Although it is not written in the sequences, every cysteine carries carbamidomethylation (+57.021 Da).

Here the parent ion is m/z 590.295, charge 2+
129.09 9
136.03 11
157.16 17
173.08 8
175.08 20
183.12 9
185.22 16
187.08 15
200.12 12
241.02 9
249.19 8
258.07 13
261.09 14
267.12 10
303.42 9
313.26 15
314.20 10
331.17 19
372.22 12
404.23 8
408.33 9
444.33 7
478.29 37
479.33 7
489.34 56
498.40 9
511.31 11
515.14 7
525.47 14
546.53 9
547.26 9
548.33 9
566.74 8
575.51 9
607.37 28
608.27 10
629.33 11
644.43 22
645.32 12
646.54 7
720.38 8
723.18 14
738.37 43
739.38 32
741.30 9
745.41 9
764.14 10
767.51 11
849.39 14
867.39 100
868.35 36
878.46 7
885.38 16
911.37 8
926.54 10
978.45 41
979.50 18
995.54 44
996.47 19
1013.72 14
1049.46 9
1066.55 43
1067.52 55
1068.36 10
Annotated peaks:
ion	m/z
a2 or y1-H2O	157.16
y1	175.08
b2	185.22
b3	313.26
y3	331.17
y4	478.29
y4 isotope	479.33
y8-H2O++	489.34
y8++	498.40
y5	607.37
y5 isotope	608.27
y6-H2O	720.38
y6	738.37
b7	849.39
y7	867.39
y7 isotope	868.35
a8	878.46
y8-NH3	978.45
y8-NH3 isotope	979.50
y8	995.54
y8 isotope	996.47
y9-NH3	1049.46
y9	1066.55
Proposed peptides:
  IAQEMEFGVR - very high, 99%
Elemental formula: C51H82N14O16S; Bonds covered: 8 of 9; Neutral mass: 1178.575 Da; Residues whose order the peaks leave open: G8-V9

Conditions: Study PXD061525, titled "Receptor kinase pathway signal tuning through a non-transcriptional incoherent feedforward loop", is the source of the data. The sample analysed here came from Arabidopsis thaliana. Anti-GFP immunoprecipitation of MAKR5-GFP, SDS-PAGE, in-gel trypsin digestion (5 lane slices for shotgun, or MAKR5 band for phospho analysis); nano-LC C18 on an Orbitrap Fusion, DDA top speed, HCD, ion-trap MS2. The sample: treatment: CLE45 peptide; material: roots; dose: 20 nM; time: 3 h treatment; extract: anti-GFP immunoprecipitate, gel lane 15-250 kDa. Proteins were subjected to digestion with trypsin. The instrument in this experiment was Orbitrap Fusion. Fragment masses are of low resolution, good to about 0.5 m/z.